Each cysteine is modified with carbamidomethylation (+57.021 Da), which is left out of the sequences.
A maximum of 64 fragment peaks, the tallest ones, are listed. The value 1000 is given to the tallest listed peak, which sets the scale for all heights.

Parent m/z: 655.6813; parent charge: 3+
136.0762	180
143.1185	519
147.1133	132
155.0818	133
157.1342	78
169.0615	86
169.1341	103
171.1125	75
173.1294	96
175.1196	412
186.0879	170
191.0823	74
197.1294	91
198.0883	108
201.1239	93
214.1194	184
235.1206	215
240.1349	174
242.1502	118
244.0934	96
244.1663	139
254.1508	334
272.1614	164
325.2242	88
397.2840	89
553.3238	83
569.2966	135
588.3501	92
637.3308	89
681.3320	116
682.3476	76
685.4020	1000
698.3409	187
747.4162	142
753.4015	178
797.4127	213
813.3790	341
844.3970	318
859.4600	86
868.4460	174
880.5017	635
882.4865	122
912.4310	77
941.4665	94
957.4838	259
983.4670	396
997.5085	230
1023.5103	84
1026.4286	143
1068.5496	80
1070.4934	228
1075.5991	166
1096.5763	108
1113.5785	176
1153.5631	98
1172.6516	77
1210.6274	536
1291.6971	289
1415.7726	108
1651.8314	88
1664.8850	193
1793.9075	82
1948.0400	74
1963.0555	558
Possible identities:
  GQLNHLASMAEKPNVSIR, probability 90%
Modifications: none | Molecular formula: C83H141N27O26S | Calculated mass: 1964.0262 Da | Protein's organism: Streptomyces rimosus | Observed mass: 1964.022 Da | Residues whose order the peaks leave open: G1-Q2, L3-H5, L6-A10, E11-K12, N14-I17
Interpreted peaks: b2-NH3 = 169.06, y1 = 175.12, b2 = 186.09, y5 = 588.35, y6 = 685.40, b10 = 1023.51, y13 = 1415.77

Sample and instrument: Sampled organism(s): Streptomyces rimosus subsp. rimosus. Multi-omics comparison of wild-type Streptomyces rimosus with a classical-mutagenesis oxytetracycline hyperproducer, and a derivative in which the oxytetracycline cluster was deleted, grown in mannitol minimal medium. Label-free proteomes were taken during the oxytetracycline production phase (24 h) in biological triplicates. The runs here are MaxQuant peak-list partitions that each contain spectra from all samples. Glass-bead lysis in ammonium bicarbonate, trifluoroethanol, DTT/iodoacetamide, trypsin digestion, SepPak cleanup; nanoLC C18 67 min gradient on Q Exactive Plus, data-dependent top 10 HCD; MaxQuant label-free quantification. Conditions of this sample: material: cells. Proteins were digested with trypsin. Where isotope peaks gave a fragment's charge, it was converted to its singly charged m/z.